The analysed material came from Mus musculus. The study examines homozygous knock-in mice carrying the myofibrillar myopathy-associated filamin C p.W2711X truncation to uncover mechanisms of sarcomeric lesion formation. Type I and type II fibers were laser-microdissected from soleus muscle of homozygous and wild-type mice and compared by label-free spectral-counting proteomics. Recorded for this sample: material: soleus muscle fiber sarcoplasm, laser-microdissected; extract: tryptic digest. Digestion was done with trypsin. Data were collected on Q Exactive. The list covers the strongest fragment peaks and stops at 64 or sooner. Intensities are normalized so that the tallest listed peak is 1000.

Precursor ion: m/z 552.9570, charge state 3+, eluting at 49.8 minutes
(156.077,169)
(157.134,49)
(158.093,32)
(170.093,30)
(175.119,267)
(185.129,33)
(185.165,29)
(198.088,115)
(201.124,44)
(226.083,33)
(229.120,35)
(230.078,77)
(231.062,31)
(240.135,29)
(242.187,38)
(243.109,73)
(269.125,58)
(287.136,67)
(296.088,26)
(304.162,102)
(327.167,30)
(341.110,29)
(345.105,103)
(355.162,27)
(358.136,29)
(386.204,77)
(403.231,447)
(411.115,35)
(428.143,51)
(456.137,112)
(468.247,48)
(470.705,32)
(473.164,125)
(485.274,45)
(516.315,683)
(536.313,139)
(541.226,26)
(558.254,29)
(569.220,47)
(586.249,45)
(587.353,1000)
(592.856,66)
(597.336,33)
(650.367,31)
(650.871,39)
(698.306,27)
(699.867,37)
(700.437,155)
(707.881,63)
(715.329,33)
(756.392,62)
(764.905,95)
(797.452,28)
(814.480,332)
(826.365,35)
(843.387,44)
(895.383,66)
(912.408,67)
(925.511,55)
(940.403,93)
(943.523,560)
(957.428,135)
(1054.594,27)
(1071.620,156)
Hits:
1) [+57.0215]-ANDDLKENIAIVER: very likely, 85%
Elemental formula: C69H117N21O26
Mass error: +0.8 ppm
Intensity explained: 86%
Cleavages seen: 13 of 13
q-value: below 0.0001
Neutral mass: 1655.849 Da
Ion assignments:
(156.077,169) n/a
(157.134,49) internal-IA-CO
(158.093,32) y1-NH3
(170.093,30) n/a
(175.119,267) y1
(185.129,33) internal-IA
(185.165,29) n/a
(198.088,115) n/a
(201.124,44) internal-DL-CO
(226.083,33) b2-NH3
(229.120,35) internal-DL
(230.078,77) internal-ND
(231.062,31) internal-DD
(240.135,29) n/a
(242.187,38) internal-LK
(243.109,73) b2
(269.125,58) n/a
(287.136,67) y2-NH3
(296.088,26) n/a
(304.162,102) y2
(327.167,30) n/a
(341.110,29) b3-NH3
(345.105,103) internal-NDD
(355.162,27) n/a
(358.136,29) b3
(386.204,77) y3-NH3
(403.231,447) y3
(411.115,35) n/a
(428.143,51) n/a
(456.137,112) b4-NH3
(468.247,48) n/a
(470.705,32) b8-NH3(2+)
(473.164,125) b4
(485.274,45) internal-LKEN
(516.315,683) y4
(536.313,139) y9(2+)
(541.226,26) n/a
(558.254,29) a5
(569.220,47) b5-NH3
(586.249,45) b5
(587.353,1000) y5
(592.856,66) y10(2+)
(597.336,33) n/a
(650.367,31) y11(2+)
(650.871,39) y11(2+)+i
(698.306,27) n/a
(699.867,37) n/a
(700.437,155) y6
(707.881,63) y12(2+)
(715.329,33) n/a
(756.392,62) y13-NH3(2+)
(764.905,95) y13(2+)
(797.452,28) y7-NH3
(814.480,332) y7
(826.365,35) b7-NH3
(843.387,44) b7
(895.383,66) n/a
(912.408,67) n/a
(925.511,55) y8-H2O
(940.403,93) b8-NH3
(943.523,560) y8
(957.428,135) b8
(1054.594,27) y9-NH3
(1071.620,156) y9